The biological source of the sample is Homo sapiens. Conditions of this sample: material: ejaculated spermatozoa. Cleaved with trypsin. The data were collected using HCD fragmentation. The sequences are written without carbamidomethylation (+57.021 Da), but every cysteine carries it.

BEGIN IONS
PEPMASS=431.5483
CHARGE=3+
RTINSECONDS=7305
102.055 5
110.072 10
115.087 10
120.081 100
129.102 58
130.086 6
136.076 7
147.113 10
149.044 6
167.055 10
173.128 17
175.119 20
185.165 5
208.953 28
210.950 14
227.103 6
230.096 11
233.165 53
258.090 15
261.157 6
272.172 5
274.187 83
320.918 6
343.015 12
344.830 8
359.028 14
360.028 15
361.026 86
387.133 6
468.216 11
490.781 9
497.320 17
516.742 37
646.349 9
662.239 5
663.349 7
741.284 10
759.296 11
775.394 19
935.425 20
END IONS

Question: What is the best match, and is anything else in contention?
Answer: FLPCEEKDVR
Estimated confidence: 99%

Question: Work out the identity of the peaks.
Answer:
120.081: immonium F
274.187: y(2)
233.165: a(2)
516.742: y(8)(2+)
175.119: y(1)
935.425: y(7)
775.394: y(6)
258.090: internal PC
468.216: y(7)(2+)
759.296: internal PCEEKD
230.096: internal PC-28
646.349: y(5)
344.830: y(8)(3+)
261.157: b(2)
387.133: internal PCE
102.055: immonium E